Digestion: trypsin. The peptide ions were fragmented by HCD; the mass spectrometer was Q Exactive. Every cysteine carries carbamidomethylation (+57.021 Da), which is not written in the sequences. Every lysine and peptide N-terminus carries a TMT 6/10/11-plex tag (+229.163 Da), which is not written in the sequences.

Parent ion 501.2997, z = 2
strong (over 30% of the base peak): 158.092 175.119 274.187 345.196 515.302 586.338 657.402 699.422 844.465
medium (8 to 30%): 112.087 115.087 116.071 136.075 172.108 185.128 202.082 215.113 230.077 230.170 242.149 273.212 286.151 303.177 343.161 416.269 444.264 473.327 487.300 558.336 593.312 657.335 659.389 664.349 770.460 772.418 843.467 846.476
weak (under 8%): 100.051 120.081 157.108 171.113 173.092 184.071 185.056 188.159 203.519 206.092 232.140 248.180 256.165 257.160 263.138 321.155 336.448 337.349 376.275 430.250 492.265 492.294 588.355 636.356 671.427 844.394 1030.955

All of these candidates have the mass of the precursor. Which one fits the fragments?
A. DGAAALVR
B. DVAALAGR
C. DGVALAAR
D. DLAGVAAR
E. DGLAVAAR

Final answer: B, DVAALAGR. Per candidate, the matched b and y ions number 4 for A, 12 for B, 3 for C, 5 for D and 7 for E.

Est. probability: 0.99
Ion assignments:
175.119  y(1)
232.140  y(2)
303.177  y(3)
487.300  y(5)
558.336  y(6)
657.402  y(7)
345.196  b(1)
444.264  b(2)
515.302  b(3)
586.338  b(4)
699.422  b(5)
770.460  b(6)
157.108  y(1)-H2O
158.092  y(1)-NH3
215.113  y(2)-NH3
286.151  y(3)-NH3
671.427  a(5)
492.294  parent-H2O 2+
171.113  int(VA)
185.128  int(AL)
242.149  int(VAA)
256.165  int(AAL)
112.087  immonium R-NH3
230.170  tag ion